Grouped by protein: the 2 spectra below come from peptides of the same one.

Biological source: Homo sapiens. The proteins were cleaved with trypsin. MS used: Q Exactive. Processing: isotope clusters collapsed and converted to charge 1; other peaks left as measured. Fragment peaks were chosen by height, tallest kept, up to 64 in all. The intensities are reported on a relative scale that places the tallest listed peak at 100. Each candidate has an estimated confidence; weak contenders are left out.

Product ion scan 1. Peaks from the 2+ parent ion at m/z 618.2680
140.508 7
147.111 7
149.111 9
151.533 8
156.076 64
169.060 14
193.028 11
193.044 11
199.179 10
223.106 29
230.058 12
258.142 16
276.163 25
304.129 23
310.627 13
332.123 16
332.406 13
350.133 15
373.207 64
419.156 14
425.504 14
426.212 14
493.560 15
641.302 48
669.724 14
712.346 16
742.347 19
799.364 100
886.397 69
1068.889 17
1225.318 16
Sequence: EGYSGTNTGNVH
Confidence: 99%
Runners-up: nothing close
Assigned peaks: 156.076 (y1+), 169.060 (b2-H2O+), 332.123 (b3-H2O+), 350.133 (b3+), 419.156 (b4-H2O+), 426.212 (y4+), 641.302 (y6+), 742.347 (y7+), 799.364 (y8+), 886.397 (y9+)

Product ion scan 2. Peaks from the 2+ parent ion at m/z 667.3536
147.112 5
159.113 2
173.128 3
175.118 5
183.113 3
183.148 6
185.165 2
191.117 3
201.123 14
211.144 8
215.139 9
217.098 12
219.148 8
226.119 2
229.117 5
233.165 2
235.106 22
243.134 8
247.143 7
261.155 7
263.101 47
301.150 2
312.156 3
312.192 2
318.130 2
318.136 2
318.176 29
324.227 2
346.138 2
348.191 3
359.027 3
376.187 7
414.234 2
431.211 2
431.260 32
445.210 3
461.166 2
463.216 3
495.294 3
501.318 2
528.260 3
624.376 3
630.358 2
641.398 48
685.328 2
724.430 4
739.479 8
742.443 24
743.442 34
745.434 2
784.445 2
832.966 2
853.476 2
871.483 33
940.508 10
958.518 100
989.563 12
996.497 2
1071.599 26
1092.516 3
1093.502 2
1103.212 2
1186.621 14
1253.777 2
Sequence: FDISETPIIGNK
Confidence: 99%
Runners-up: nothing close
Assigned peaks: 147.112 (y1+), 173.128 (IS-CO internal), 183.113 (IS-H2O internal), 183.148 (PI-CO internal), 201.123 (IS internal), 211.144 (PI internal), 229.117 (DI internal), 235.106 (a2+), 261.155 (y2+), 263.101 (b2+), 301.150 (y3-NH3+), 312.192 (TPI internal), 318.130 (SET internal), 318.176 (y3+), 324.227 (PII internal), 348.191 (a3+), 376.187 (b3+), 414.234 (y4-NH3+), 431.211 (ISET internal), 431.260 (y4+), 445.210 (b4-H2O+), 463.216 (b4+), 495.294 (PIIGN internal), 641.398 (y6+), 724.430 (y7-H2O+), 742.443 (y7+), 853.476 (y8-H2O+), 871.483 (y8+), 940.508 (y9-H2O+), 958.518 (y9+), 1071.599 (y10+), 1186.621 (y11+)

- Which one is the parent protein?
  Protein furry homolog-like (FRYL, O94915).